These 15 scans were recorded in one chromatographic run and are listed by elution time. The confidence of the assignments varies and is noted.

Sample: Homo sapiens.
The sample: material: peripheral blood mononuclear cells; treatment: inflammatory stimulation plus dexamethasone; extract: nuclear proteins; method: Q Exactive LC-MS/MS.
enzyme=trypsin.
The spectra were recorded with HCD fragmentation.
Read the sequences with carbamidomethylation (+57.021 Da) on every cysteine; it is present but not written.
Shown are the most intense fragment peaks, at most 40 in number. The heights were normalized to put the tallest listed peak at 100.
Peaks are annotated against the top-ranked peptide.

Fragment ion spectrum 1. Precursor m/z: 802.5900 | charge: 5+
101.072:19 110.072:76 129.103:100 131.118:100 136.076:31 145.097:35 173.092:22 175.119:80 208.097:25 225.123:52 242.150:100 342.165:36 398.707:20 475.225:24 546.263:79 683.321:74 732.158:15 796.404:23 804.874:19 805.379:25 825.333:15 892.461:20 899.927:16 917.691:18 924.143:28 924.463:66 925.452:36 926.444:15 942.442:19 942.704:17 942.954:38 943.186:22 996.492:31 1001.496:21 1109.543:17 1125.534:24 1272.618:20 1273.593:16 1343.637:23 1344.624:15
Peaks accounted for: immonium Q at 101.072, immonium H at 110.072, immonium Y at 136.076, internal-TA-CO at 145.097, internal-TA at 173.092, y1 at 175.119, b2-NH3 at 225.123, b2 at 242.150, y6^2+ at 342.165, y7^2+ at 398.707, y4 at 475.225, y5 at 546.263, y6 at 683.321, y7 at 796.404, y14^2+ at 804.874, y14^2+ isotope at 805.379, y24^3+ at 924.143, y8 at 925.452, y9 at 996.492, y17^2+ at 1001.496, y10 at 1125.534, y11 at 1272.618, y12 at 1343.637
Rank 1: LQTASDESYKDPTNIQSKHQKHQAFEAELHANADR at M+1
Confidence: likely
Also possible: LQTASDESYKDPTNIQSKHQKHQ[Deamidated]AFEAELHANADR (unlikely); LQTASDESYKDPTNIQSKHQ[Deamidated]KHQAFEAELHANADR (unlikely); LQTASDESYKDPTN[Deamidated]IQSKHQKHQAFEAELHANADR (unlikely)

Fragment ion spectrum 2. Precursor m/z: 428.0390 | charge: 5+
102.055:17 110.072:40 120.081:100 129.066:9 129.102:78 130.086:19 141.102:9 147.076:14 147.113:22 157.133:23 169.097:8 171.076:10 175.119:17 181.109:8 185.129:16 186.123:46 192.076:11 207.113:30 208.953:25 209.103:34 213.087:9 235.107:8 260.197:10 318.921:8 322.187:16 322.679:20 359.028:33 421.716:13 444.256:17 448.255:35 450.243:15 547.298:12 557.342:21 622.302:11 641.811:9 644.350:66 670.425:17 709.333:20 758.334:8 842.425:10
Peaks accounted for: immonium E at 102.055, immonium H at 110.072, y1-H2O at 129.102, y1-NH3 at 130.086, y1 at 147.113, a2 at 157.133, b2 at 185.129, y2 at 260.197, b3 at 322.187, b9-H2O^2+ at 444.256
Rank 1: IAHLAGVKDQLTKENEELK
Confidence: possible

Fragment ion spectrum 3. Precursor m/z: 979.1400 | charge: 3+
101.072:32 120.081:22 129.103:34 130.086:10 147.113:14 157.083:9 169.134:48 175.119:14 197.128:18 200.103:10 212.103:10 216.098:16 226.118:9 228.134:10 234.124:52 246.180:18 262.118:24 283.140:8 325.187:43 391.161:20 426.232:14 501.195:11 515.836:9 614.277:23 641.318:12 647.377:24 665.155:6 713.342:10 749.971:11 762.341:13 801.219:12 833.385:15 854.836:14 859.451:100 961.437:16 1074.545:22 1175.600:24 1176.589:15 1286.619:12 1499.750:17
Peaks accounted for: immonium Q at 101.072, immonium F at 120.081, y1-H2O at 129.103, y1-NH3 at 130.086, y1 at 147.113, internal-PV-CO at 169.134, internal-PV at 197.128, internal-AQ at 200.103, internal-QS at 216.098, internal-QP at 226.118, internal-VQ at 228.134, a2 at 234.124, y2 at 246.180, b2 at 262.118, internal-PVQ at 325.187, b3 at 391.161, internal-TPVQ at 426.232, internal-PDSSN at 501.195, internal-PDSSNI at 614.277, y6 at 647.377, b6 at 762.341, b7 at 833.385, y8 at 859.451, b8 at 961.437, y10 at 1074.545, y11 at 1175.600, y12-NH3 at 1286.619, y14 at 1499.750
Rank 1: NFENKEAQSSQATPVQTSQPDSSNIVK at M+1
Confidence: probable
Explained intensity: 84%; Cleavages seen: 12 of 26

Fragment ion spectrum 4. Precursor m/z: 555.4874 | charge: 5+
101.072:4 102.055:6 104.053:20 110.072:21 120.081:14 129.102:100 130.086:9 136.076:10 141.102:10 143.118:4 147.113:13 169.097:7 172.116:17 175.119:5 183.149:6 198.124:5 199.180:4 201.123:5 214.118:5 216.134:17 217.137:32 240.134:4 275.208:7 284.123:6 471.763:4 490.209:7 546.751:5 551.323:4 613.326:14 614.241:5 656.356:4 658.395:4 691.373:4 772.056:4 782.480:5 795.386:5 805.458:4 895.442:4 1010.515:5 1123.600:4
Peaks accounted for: immonium Q at 101.072, immonium E at 102.055, immonium M at 104.053, immonium H at 110.072, immonium F at 120.081, y1-H2O at 129.102, y1-NH3 at 130.086, y1 at 147.113, a2 at 217.137, y2 at 275.208, internal-PAD at 284.123, y4 at 551.323, internal-PADSQD at 614.241, y20^3+ at 772.056, y6 at 795.386, y8 at 1010.515, y9 at 1123.600
Rank 1: MISKPADSQDVHELVLSKEDFEKK
Confidence: probable
Explained intensity: 63%; Cleavages seen: 7 of 23

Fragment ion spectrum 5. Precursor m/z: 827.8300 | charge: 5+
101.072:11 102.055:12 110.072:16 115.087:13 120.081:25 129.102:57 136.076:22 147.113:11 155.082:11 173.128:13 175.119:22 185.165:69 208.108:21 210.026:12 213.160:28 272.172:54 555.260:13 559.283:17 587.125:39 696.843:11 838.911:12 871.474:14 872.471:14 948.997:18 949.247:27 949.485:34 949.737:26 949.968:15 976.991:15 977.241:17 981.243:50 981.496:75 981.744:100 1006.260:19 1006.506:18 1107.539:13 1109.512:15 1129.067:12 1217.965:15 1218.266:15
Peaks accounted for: immonium E at 102.055, y1 at 175.119, a2 at 185.165, b2 at 213.160, y2 at 272.172, y5 at 559.283, y13^2+ at 696.843, y11 at 1107.539
Rank 1: LVESANEKAEREALLRGVEPGPLGPEERPPPAADASEPR at M+1
Confidence: possible
Also possible: LVESAN[Deamidated]EKAEREALLRGVEPGPLGPEERPPPAADASEPR (unlikely)
Either deamidation, or the instrument picked a heavier isotope.

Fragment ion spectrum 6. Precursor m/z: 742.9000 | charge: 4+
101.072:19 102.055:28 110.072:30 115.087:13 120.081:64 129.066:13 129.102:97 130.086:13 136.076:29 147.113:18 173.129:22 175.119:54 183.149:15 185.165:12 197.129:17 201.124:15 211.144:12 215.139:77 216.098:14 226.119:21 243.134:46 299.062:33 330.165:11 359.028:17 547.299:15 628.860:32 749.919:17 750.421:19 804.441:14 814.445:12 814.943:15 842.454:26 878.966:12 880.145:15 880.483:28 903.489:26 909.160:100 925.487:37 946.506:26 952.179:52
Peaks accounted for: immonium Q at 101.072, immonium E at 102.055, y1 at 175.119, a2 at 215.139, b2 at 243.134, b3 at 330.165, y10^2+ at 628.860, y12^2+ at 749.919, y12^2+ isotope at 750.421, y19^3+ at 804.441, y13^2+ at 814.445, y13^2+ isotope at 814.943, y14^2+ at 878.966, y21^3+ at 880.483
Rank 1: LESLN[Deamidated]IQREKEELEQREAELQKVR
Confidence: possible
Also possible: LESLNIQ[Deamidated]REKEELEQREAELQKVR (unlikely); LESLNIQREKEELEQREAELQKVR at M+1 (unlikely)

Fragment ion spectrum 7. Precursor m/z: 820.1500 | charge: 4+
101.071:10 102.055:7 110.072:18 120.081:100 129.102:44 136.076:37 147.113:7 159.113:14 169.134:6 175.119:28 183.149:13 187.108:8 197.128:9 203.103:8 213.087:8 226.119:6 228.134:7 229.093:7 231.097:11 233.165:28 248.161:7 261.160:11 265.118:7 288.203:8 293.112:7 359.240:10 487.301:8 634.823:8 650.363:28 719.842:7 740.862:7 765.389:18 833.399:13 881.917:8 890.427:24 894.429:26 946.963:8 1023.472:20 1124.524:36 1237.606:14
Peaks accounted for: immonium Q at 101.071, immonium E at 102.055, immonium H at 110.072, immonium F at 120.081, immonium Y at 136.076, a2 at 159.113, y1 at 175.119, b2 at 187.108, internal-TE-CO at 203.103, internal-TE-H2O at 213.087, internal-VQ at 228.134, internal-NN at 229.093, internal-TE at 231.097, internal-LF-CO at 233.165, internal-LF at 261.160, y2 at 288.203, y3 at 359.240, y4 at 487.301, y5 at 650.363, b13^2+ at 719.842, y12-NH3^2+ at 740.862, y6 at 765.389, b15^2+ at 833.399, b16-NH3^2+ at 881.917, b16^2+ at 890.427, y7 at 894.429, b17^2+ at 946.963, y8 at 1023.472, y9 at 1124.524, y10 at 1237.606
Rank 1: SVQNHNNKSVNESLNNLFITEEDYQALR at M+1
Confidence: probable
Explained intensity: 82%; Cleavages seen: 15 of 27

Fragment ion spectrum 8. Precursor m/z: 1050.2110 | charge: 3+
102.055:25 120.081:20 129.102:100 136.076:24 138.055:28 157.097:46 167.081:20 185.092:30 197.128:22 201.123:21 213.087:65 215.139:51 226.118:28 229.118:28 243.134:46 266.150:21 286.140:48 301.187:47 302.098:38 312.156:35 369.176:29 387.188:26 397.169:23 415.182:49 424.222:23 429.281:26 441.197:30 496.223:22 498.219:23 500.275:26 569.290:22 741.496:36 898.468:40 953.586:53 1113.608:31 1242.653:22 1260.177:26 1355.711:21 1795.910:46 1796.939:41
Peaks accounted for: immonium E at 102.055, y1-H2O at 129.102, a2 at 215.139, b2 at 243.134, internal-GDL at 286.140, y3 at 301.187, internal-EGD at 302.098, internal-VPD at 312.156, a4 at 387.188, b4-H2O at 397.169, b4 at 415.182, y4 at 429.281, internal-EVPD at 441.197, internal-PSVGVE at 569.290, y7 at 741.496, y16^2+ at 898.468, y9 at 953.586, y10 at 1113.608, y11 at 1242.653, y16 at 1795.910
Rank 1: LEGDLTGPSVGVEVPDVELECPDAKLKGPK
Confidence: probable
Explained intensity: 58%; Cleavages seen: 9 of 29

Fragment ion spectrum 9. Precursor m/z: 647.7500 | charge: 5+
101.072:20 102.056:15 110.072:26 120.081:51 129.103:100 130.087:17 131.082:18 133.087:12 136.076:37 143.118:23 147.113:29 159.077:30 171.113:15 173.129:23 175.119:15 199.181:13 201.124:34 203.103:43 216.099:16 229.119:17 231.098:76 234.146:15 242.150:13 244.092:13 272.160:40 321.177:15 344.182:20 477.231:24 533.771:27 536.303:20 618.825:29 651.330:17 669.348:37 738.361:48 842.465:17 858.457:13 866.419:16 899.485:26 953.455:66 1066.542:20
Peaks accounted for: immonium Q at 101.072, immonium E at 102.056, y1-H2O at 129.103, y1-NH3 at 130.087, internal-TG-CO at 131.082, internal-GL-CO at 143.118, y1 at 147.113, internal-TG at 159.077, internal-GL at 171.113, internal-VT-CO at 173.129, internal-VT at 201.124, a2 at 203.103, internal-SQ at 216.099, internal-VE at 229.119, b2 at 231.098, y2 at 234.146, internal-LQ at 242.150, internal-TGL at 272.160, y3 at 321.177, b3 at 344.182, y9^2+ at 477.231, y10^2+ at 533.771, y5 at 536.303, y12^2+ at 618.825, y6 at 651.330, y13^2+ at 669.348, y7 at 738.361, b15^2+ at 842.465, b8 at 858.457, y8 at 866.419, b16^2+ at 899.485, y9 at 953.455, y10 at 1066.542
Rank 1: TELADKVTKLQVELDNVTGLLSQSDSKSSK at M+1
Confidence: probable
Explained intensity: 85%; Cleavages seen: 16 of 29

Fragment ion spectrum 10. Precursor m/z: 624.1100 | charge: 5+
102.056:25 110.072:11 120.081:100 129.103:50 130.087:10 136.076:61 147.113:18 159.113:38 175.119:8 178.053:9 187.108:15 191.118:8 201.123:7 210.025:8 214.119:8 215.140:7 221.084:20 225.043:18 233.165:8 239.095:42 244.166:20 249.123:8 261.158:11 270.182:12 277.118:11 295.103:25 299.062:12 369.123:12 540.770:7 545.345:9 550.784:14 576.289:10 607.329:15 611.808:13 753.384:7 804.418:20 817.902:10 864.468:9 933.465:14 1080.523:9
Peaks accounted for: immonium E at 102.056, immonium F at 120.081, b2^2+ at 129.103, y1-NH3 at 130.087, immonium Y at 136.076, y1 at 147.113, internal-AAA at 214.119, internal-EF-CO at 249.123, internal-EF at 277.118, y10^2+ at 540.770, y5 at 545.345, b10^2+ at 550.784, y11^2+ at 576.289, b11^2+ at 607.329, y12^2+ at 611.808, b13^2+ at 753.384, y8 at 804.418, b14^2+ at 817.902, y9 at 933.465, y10 at 1080.523
Rank 1: KKEDEKAAAEIYEEFLAAFEGSDGNKVK
Confidence: probable
Explained intensity: 58%; Cleavages seen: 12 of 27

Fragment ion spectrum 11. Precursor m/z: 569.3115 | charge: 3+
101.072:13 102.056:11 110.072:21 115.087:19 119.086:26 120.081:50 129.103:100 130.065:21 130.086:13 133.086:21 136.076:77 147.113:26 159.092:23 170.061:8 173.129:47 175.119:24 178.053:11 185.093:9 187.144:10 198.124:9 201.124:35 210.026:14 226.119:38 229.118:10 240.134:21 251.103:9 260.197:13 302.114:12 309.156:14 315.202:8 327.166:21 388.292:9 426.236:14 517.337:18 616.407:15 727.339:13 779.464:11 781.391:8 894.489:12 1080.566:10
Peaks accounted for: immonium Q at 101.072, immonium E at 102.056, y1-H2O at 129.103, y1-NH3 at 130.086, immonium Y at 136.076, y1 at 147.113, immonium W at 159.092, a2 at 173.129, b2 at 201.124, y2 at 260.197, internal-PQT-H2O at 309.156, internal-PQT at 327.166, y3 at 388.292, b4 at 426.236, y4 at 517.337, y5 at 616.407, internal-PQTVWD at 727.339, y6 at 779.464, y7 at 894.489, y8 at 1080.566
Rank 1: ISPQTVWDYVEKIK
Confidence: confident
Explained intensity: 59%; Cleavages seen: 10 of 13

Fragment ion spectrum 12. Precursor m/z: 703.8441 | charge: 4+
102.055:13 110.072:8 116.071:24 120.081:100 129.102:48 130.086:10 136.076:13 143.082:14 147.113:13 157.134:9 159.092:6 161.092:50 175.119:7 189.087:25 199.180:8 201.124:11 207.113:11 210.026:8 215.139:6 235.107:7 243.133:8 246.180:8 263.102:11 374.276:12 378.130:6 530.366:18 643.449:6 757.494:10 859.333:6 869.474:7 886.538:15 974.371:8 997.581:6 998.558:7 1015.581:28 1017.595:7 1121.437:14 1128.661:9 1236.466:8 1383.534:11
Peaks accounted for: immonium E at 102.055, immonium F at 120.081, y1-H2O at 129.102, y1-NH3 at 130.086, y1 at 147.113, a2 at 161.092, b2 at 189.087, internal-SF-CO at 207.113, internal-LE-CO at 215.139, internal-SF at 235.107, internal-LE at 243.133, y2 at 246.180, internal-FD at 263.102, y3 at 374.276, internal-FDD at 378.130, y5 at 530.366, y6 at 643.449, y7 at 757.494, y8 at 886.538, y9-NH3 at 998.558, y9 at 1015.581, y10 at 1128.661
Rank 1: TSFDDRLEDDDFDLIEENLGVKVK
Confidence: probable
Explained intensity: 71%; Cleavages seen: 10 of 23

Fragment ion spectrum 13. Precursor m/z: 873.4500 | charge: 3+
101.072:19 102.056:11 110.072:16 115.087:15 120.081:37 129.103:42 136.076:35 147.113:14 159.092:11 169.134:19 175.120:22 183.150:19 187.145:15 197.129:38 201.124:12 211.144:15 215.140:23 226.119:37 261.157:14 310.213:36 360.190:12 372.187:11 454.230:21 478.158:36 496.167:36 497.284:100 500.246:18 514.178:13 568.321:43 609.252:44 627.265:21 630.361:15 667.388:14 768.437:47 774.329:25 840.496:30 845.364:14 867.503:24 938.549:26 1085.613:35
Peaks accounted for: immonium Q at 101.072, y1-H2O at 129.103, immonium Y at 136.076, y1 at 147.113, a2 at 187.145, b2-H2O at 197.129, b2 at 215.140, y2 at 261.157, b3-H2O at 310.213, internal-PVY at 360.190, y3-NH3 at 372.187, internal-PQLD at 454.230, y4-NH3 at 500.246, y5 at 630.361, y7 at 840.496
Rank 1: LTLAPVYTSPQLDMSCPLLQQNK at M+1
Confidence: possible

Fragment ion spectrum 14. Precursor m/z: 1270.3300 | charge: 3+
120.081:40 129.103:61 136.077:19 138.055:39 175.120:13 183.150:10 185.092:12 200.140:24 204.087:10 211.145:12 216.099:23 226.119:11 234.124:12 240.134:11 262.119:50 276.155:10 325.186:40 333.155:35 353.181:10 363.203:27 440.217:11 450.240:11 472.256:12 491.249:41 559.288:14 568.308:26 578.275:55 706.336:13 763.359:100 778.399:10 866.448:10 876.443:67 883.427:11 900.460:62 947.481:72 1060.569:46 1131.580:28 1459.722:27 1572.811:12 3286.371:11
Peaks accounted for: immonium F at 120.081, y1-H2O at 129.103, internal-PL-CO at 183.150, internal-PS at 185.092, internal-AK at 200.140, internal-PL at 211.145, internal-QS at 216.099, a2 at 234.124, b2 at 262.119, y2 at 276.155, internal-PLN at 325.186, b3 at 333.155, internal-PSAP at 353.181, internal-APPP at 363.203, internal-PSPSA at 440.217, internal-PLNF at 472.256, y4 at 491.249, y5 at 578.275, y6 at 706.336, y7 at 763.359, y15-NH3^2+ at 778.399, y8 at 876.443, b9-NH3 at 883.427, b9 at 900.460, y9 at 947.481, y10 at 1060.569, y11 at 1131.580, y14 at 1459.722, y15 at 1572.811
Rank 1: NFAKPSPSAPPPASSLQSPLNFLAEQALALGQSSQEK at M+1
Confidence: probable
Explained intensity: 84%; Cleavages seen: 14 of 36

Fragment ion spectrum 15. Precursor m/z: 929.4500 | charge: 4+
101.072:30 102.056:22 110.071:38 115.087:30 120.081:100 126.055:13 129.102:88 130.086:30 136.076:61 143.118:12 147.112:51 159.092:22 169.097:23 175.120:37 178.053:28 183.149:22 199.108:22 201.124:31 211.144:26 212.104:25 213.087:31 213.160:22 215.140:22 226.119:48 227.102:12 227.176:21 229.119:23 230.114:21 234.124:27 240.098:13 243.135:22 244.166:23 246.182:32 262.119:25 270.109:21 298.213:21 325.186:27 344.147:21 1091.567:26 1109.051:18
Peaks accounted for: immonium Q at 101.072, immonium E at 102.056, immonium H at 110.071, immonium F at 120.081, y1-H2O at 129.102, y1-NH3 at 130.086, y1 at 147.112, a2 at 234.124, y2 at 246.182, b2 at 262.119, internal-PDG at 270.109, internal-VED at 344.147, y9 at 1091.567
Rank 1: NFTQ[Deamidated]GLVEDAPDGSDASQLLHQAEVAQQEFLEVK
Confidence: unlikely
Also possible: NFTQGLVEDAPDGSDASQLLHQ[Deamidated]AEVAQQEFLEVK (unlikely); NFTQGLVEDAPDGSDASQ[Deamidated]LLHQAEVAQQEFLEVK (unlikely)
Same sequence; the site is what is uncertain.